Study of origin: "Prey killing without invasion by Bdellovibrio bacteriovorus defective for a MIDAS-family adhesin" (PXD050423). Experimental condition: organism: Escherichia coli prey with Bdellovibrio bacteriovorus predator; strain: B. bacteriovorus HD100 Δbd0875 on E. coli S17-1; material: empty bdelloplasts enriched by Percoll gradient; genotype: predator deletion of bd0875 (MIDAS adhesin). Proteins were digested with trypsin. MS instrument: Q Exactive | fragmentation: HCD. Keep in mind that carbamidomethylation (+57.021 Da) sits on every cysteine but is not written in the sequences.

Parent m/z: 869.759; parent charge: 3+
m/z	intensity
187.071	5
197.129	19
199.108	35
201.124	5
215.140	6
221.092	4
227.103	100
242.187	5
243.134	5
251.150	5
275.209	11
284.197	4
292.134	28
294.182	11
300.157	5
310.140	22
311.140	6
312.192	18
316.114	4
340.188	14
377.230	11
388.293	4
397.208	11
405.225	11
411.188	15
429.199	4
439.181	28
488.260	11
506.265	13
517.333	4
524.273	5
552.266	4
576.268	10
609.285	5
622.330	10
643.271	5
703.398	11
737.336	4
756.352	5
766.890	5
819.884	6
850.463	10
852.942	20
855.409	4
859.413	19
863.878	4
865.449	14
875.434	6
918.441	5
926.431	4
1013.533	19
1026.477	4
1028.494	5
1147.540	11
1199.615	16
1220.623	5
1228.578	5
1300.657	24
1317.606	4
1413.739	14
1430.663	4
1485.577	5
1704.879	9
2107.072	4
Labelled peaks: y2 at 275.209 | y3 at 388.293 | y4 at 517.333 | y6 at 703.398 | y7 at 850.463 | y8 at 1013.533 | y9 at 1199.615 | y10 at 1300.657 | y11 at 1413.739 | y14 at 1704.879 | y14^2 at 852.942 | y17^2 at 1028.494 | b3 at 310.140 | b4 at 439.181 | b5 at 552.266 | b6 at 609.285 | y12-H2O^2 at 766.890 | b3-H2O at 292.134 | a4 at 411.188 | a5 at 524.273 | internal EIG at 300.157 | internal GEE at 316.114 | internal PEI at 340.188 | internal PEIG at 397.208 | internal PGHL at 405.225 | internal GEEL at 429.199
Sequence: (-17.03)-QTPEIGYMPGHLTWYFGEELKK
Probability: 0.99
PTMs: cyclisation to pyroglutamate on the N-terminus; Calculated mass: 2606.2515 Da; Intensity explained: 44%; Cleavages seen: 14 of 21; Observed mass: 2606.255 Da